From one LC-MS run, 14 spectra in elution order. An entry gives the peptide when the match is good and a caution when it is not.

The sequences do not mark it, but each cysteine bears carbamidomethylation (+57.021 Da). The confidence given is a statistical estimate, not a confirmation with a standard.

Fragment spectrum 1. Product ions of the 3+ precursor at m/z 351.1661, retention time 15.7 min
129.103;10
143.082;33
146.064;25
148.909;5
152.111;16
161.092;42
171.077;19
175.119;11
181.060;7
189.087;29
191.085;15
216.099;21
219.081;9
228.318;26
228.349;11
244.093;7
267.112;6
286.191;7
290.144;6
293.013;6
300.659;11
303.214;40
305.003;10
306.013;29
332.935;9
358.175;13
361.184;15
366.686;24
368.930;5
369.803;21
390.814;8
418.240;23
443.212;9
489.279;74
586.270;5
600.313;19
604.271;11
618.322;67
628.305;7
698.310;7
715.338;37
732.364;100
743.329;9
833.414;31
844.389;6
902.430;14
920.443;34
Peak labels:
- 129.103: y1-H2O
- 152.111: y2++
- 161.092: ST-CO internal
- 171.077: ST-H2O internal
- 189.087: ST internal
- 191.085: a2
- 216.099: TN internal
- 219.081: b2
- 244.093: NE internal
- 286.191: y2-NH3
- 300.659: y5-H2O++
- 303.214: y2
- 358.175: y6-NH3++
- 366.686: y6++
- 418.240: y3
- 489.279: y4
- 600.313: y5-H2O
- 618.322: y5
- 715.338: y6-NH3
- 732.364: y6
- 833.414: y7
- 902.430: y8-H2O
- 920.443: y8
Proposed peptide: MSTNEADRK (99%)
Intensity explained: 70%
Source protein: Tfp pilus assembly protein PilX (NCTC10529_01296, A0AAX2J3V8)
Residues the ladder does not order: R8-K9

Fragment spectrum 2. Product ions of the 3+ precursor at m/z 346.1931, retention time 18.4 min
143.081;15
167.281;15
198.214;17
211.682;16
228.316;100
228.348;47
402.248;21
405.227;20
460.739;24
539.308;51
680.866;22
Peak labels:
- 402.248: y3
- 405.227: y7++
- 460.739: y8-NH3++
- 539.308: y4
Proposed peptide: VQAAQHLNR (90%)
Intensity explained: 33%
Source protein: Lipoprotein (NCTC10529_00882, A0AAX2J2H4)
Residues the ladder does not order: V1-Q2, A3-Q5, L7-R9

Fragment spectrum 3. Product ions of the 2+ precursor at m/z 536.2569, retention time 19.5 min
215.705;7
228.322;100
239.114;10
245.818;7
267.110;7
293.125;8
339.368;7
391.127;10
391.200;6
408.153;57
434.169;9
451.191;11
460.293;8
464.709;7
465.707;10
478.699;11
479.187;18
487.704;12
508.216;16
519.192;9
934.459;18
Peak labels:
- 239.114: a2
- 267.110: b2
- 460.293: y4
- 479.187: b4-H2O
- 934.459: y8
Proposed peptide: HEETDATIR (90%)
Intensity explained: 18%
Source protein: Chemotaxis protein CheA (frzE, A0AAX2J1A8)
Residues the ladder does not order: E3-D5, A6-R9

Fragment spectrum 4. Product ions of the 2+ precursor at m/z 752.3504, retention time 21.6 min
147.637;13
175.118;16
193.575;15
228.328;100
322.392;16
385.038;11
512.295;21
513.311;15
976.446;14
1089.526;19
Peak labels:
- 175.118: y1
- 512.295: y4
- 1089.526: y9
Proposed peptide: ATNQNDNYAHTVR (90%)
Intensity explained: 23%
Source protein: Heme-repressible hemoglobin-binding protein (hgpA, A0AAX2J340)
Residues the ladder does not order: A1-Q4, N5-A9, H10-V12

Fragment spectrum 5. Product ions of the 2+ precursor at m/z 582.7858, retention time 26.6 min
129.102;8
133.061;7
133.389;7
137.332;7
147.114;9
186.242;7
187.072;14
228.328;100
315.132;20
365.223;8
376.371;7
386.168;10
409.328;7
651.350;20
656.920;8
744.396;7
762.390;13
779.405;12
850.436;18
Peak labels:
- 129.102: y1-H2O
- 147.114: y1
- 187.072: b2
- 315.132: b3
- 365.223: y3
- 386.168: b4
- 651.350: y6
- 762.390: y7-NH3
- 779.405: y7
- 850.436: y8
Proposed peptide: ADQAQGTQFAK (99%)
Intensity explained: 46%
Source protein: Lipoprotein (NCTC10529_01511, A0AAX2J5E4)
Residues the ladder does not order: A1-D2, G6-Q8, F9-A10

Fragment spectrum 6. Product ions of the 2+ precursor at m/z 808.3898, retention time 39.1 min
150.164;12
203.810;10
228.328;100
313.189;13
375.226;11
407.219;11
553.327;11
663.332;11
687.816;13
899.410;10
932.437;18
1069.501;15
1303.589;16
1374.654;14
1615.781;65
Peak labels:
- 313.189: b3
- 687.816: y12++
- 932.437: y8
- 1069.501: y9
- 1303.589: y11
- 1374.654: y12
- 1615.781: p
Proposed peptide: LQAAYHNANGWTNR (90%)
Intensity explained: 47%
Source protein: PilC2 (pilC2, B6SE68)
Residues the ladder does not order: L1-Q2, A4-Y5, N7-R14

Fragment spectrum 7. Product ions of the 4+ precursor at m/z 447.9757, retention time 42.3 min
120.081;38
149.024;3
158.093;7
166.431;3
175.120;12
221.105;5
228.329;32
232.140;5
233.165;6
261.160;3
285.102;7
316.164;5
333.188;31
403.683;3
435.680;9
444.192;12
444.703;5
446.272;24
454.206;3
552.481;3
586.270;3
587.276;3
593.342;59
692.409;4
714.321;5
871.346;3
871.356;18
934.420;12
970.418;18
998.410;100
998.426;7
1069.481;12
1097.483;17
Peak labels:
- 120.081: Imm-F
- 158.093: y1-NH3
- 175.120: y1
- 221.105: b2-CH4SO
- 232.140: y2
- 233.165: FI-CO internal
- 261.160: FI internal
- 285.102: b2
- 316.164: y3-NH3
- 333.188: y3
- 435.680: b7++
- 446.272: y4
- 593.342: y5
- 692.409: y6
- 970.418: a8
- 998.410: b8
- 1069.481: a9
- 1097.483: b9
Proposed peptide: M[Oxidation]HQERGDQVVFITGR (98%)
Intensity explained: 76%
Source protein: Class B acid phosphatase (aphA, A0AAX2J241)
Residues the ladder does not order: M1-H2, Q3-D7

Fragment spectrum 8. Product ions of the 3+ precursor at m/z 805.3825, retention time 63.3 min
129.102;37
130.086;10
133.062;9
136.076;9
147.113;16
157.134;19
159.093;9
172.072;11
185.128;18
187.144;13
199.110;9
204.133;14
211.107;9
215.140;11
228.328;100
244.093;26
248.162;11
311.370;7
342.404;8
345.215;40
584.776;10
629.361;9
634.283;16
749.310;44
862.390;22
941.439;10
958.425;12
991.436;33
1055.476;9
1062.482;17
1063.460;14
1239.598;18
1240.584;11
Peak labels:
- 129.102: y1-H2O
- 130.086: y1-NH3
- 136.076: Imm-Y
- 147.113: y1
- 157.134: a2
- 172.072: NG internal
- 185.128: b2
- 204.133: y2
- 584.776: b12++
- 634.283: y6
- 749.310: y7
- 862.390: y8
- 991.436: y9
- 1062.482: y10
- 1239.598: b13
Proposed peptide: LANGQNAAHGYAALAELDSNNDGK (90%)
Intensity explained: 48%
Source protein: Uncharacterized protein (NCTC10529_01062, A0AAX2J3K2)
Residues the ladder does not order: L1-A2, N3-A12, S19-D22

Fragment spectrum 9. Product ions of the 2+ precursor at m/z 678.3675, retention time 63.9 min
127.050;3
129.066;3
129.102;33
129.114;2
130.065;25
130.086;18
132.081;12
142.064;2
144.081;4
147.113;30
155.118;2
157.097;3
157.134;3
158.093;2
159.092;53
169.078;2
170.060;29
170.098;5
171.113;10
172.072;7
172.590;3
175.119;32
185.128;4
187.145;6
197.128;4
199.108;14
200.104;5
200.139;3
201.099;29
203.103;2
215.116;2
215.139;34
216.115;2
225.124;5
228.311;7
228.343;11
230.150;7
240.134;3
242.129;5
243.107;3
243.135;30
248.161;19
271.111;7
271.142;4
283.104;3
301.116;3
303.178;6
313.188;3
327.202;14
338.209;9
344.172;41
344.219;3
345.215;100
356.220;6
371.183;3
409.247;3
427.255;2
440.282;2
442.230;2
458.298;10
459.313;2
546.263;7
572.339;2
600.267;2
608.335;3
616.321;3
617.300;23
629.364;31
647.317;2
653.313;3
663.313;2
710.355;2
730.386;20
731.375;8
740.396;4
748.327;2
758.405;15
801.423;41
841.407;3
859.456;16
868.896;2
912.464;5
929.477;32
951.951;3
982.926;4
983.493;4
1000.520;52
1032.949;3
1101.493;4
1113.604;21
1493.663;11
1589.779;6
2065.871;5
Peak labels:
- 129.114: Imm-R
- 158.093: y1-NH3
- 175.119: y1
- 215.139: a2
- 225.124: b2-H2O
- 243.135: b2
- 271.142: AQA internal
- 303.178: y2
- 313.188: IAQ internal
- 338.209: b3-H2O
- 356.220: b3
- 409.247: b4-H2O
- 427.255: b4
- 546.263: y4
- 617.300: y5
- 730.386: y6
- 801.423: y7
- 912.464: y8-NH3
- 929.477: y8
- 983.493: y9-NH3
- 1000.520: y9
- 1113.604: y10
Proposed peptide: EIIAQALANEQR (99%)
Intensity explained: 33%
Source protein: Multifunctional fusion protein (msrAB, A0AAX2IZY8)
Residues the ladder does not order: E1-I2, N9-E10

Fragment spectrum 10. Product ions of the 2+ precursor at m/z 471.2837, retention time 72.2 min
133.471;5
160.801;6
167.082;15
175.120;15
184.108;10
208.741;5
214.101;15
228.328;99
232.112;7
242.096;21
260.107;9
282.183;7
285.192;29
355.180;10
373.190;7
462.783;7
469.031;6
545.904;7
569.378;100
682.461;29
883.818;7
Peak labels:
- 175.120: y1
- 232.112: a2
- 242.096: b2-H2O
- 260.107: b2
- 282.183: LPA internal
- 285.192: y5++
- 355.180: b3-H2O
- 373.190: b3
- 569.378: y5
- 682.461: y6
Proposed peptide: QMLPALIR (90%)
Intensity explained: 56%
Source protein: Tfp pilus assembly protein PilW (NCTC10529_01295, A0AAX2J5G7)
Residues the ladder does not order: Q1-M2, P4-I7

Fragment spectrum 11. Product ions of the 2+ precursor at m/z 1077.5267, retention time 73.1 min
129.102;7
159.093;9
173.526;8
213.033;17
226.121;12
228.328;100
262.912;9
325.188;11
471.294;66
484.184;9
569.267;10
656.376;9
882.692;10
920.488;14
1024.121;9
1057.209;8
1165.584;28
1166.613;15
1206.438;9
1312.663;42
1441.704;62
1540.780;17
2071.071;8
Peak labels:
- 129.102: y1-H2O
- 226.121: QP internal
- 325.188: PQV internal
- 471.294: y4
- 484.184: b6-NH3
- 656.376: y6
- 920.488: y8
- 1165.584: y11
- 1312.663: y12
- 1441.704: y13
- 1540.780: y14
Proposed peptide: GGQNSGLVEFSSAYTGQPQVK (90%)
Intensity explained: 57%
Source protein: Type IV pilus biogenesis and competence protein pilQ (pilQ, A0AAX2J4L8)
Residues the ladder does not order: G1-L7, S11-A13, Y14-T15, G16-Q17, P18-K21

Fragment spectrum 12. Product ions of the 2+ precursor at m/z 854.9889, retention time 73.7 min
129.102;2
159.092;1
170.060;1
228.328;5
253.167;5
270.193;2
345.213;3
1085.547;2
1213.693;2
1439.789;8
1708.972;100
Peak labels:
- 253.167: b2-NH3
- 270.193: b2
- 1213.693: y11
- 1439.789: y13
- 1708.972: p
Proposed peptide: LRPEAVETLNQLVAR (60%)

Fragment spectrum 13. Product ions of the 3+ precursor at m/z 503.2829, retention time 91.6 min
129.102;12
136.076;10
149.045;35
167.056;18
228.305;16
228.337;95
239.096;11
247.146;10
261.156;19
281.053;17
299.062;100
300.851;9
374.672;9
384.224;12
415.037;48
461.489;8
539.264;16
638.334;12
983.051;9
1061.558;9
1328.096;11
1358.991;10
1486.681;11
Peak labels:
- 129.102: y1-H2O
- 136.076: Imm-Y
- 261.156: y2
- 384.224: b4
- 539.264: y4
- 638.334: y5
Proposed peptide: QVGVPYIIVFMNK (90%)
Intensity explained: 16%
Source protein: Elongation factor Tu (tufA_1, A0AAX2J199)
Residues the ladder does not order: Q1-V4, P5-I8, F10-M11, N12-K13

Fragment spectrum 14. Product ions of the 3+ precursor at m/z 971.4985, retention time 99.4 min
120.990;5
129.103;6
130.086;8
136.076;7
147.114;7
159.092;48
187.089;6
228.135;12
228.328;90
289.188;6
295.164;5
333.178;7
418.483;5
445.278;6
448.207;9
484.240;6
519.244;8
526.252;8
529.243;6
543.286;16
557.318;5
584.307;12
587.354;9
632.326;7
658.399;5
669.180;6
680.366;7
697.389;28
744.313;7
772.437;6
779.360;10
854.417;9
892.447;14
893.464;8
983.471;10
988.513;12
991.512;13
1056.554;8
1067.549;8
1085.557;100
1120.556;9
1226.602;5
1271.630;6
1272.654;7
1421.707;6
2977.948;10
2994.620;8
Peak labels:
- 129.103: y1-H2O
- 130.086: y1-NH3
- 147.114: y1
- 228.135: b2
- 333.178: y3
- 448.207: y4
- 519.244: y5
- 526.252: PAELD internal
- 584.307: b5
- 632.326: y6
- 680.366: b6-NH3
- 697.389: b6
- 779.360: y7
- 892.447: y8
- 991.512: y9
- 1056.554: y10-CH4SO
- 1120.556: y10
Proposed peptide: LNVEQIPAELDSQIELEVLM[Oxidation]IADGEK (90%)
Intensity explained: 28%
Source protein: Large ribosomal subunit protein bL21 (rplU, A0AAX2J2M3)
Residues the ladder does not order: L1-N2, V3-Q5, P7-L16, G24-E25

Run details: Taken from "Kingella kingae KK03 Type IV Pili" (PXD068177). The sample originates from Kingella kingae PYKK081. Pili sheared from plate-grown bacteria, ultracentrifuged and ammonium sulfate precipitated; PreOmics iST in-solution LysC/trypsin digestion; nano UPLC on Orbitrap Exploris 480, data-dependent acquisition; MaxQuant search. Sample conditions: strain: KK03; genotype: wild type; material: purified type IV pili; medium: chocolate agar. Digestion enzyme: trypsin. The instrument used was Orbitrap Exploris 480.